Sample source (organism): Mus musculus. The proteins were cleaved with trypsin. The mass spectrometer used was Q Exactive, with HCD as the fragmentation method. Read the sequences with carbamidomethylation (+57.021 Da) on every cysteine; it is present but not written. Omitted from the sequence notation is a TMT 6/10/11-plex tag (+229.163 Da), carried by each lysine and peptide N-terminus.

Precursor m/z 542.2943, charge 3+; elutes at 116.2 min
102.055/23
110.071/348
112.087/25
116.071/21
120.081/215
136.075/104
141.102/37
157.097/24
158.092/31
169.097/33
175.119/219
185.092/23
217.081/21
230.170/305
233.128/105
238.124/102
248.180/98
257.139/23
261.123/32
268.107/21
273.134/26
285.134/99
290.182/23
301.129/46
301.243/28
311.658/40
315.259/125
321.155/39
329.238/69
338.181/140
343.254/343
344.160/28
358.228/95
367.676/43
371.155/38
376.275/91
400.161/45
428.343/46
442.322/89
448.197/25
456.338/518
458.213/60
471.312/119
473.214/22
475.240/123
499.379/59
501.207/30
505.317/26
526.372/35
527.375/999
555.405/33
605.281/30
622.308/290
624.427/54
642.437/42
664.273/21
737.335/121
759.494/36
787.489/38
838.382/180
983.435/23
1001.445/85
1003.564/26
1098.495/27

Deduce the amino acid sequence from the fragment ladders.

The 3+ precursor ion, m/z 542.2943, has neutral mass 1623.861 Da.

Stepping through the y ions from the C-terminus, beginning from water plus a proton (19.018):
y1 175.119: +156.101 = R
y2 338.181: +163.062 = Y
y3 475.240: +137.059 = H
y4 622.308: +147.068 = F
y5 737.335: +115.027 = D
y6 838.382: +101.047 = T
y7 1001.445: +163.063 = Y
y8 1098.495: +97.050 = P
Going from the last y ion to the whole peptide (MH+): 526.37 = an open gap

b ladder as read from the N-terminus, with a proton (1.007) as the base:
b1 343.254: +342.247 = L/I with the terminal +229.16
b2 456.338: +113.084 = L/I
b3 527.375: +71.037 = A
b4 624.427: +97.052 = P
b5 787.489: +163.062 = Y
b7 1003.564: +216.075 = maybe D + T, or E + S; order not shown

Sequence matched: ILAPYTDFHYR (theoretical mass 1623.861 Da). The steps do not tell L from I, so the letters chosen there are not shown by the ladders.

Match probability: 99%
Interpreted peaks: 110.071 immonium H; 112.087 immonium R-NH3; 120.081 immonium F; 136.075 immonium Y; 141.102 int AP-CO; 158.092 y1-NH3; 169.097 int AP; 175.119 y1; 217.081 int TD; 230.170 intact tag; 233.128 int PY-CO; 238.124 y3^2; 257.139 int FH-CO; 261.123 int PY; 273.134 int HY-CO; 285.134 int FH; 301.129 int HY; 311.658 y4^2; 315.259 a1; 321.155 y2-NH3; 338.181 y2; 343.254 b1; 400.161 int DFH; 428.343 a2; 448.197 int FHY; 456.338 b2; 458.213 y3-NH3; 475.240 y3; 499.379 a3; 501.207 int TDFH; 527.375 b3; 605.281 y4-NH3; 622.308 y4; 624.427 b4; 737.335 y5; 759.494 a5; 787.489 b5; 838.382 y6; 983.435 y7-H2O; 1001.445 y7; 1003.564 b7; 1098.495 y8